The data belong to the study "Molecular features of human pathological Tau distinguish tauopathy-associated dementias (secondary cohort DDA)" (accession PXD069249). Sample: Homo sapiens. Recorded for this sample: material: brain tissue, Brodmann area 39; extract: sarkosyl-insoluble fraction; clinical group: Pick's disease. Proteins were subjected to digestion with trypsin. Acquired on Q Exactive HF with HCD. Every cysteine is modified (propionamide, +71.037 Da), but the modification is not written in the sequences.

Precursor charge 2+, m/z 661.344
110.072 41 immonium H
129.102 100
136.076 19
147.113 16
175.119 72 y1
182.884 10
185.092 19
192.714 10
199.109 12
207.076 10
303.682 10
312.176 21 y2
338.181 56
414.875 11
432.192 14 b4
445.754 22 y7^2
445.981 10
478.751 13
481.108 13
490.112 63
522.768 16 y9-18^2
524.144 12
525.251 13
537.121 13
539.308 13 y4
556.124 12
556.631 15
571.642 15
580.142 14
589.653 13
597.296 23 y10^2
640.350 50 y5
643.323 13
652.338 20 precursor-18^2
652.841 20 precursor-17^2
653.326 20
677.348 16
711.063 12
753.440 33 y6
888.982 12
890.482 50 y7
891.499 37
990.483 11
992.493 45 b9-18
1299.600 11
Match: KMGDHLTNLHR, 0.99
Modified residues: none | Theoretical neutral mass: 1320.6721 Da | Cleavages seen: 7 of 10 | Stretches of unproven order: M2-D4, N8-L9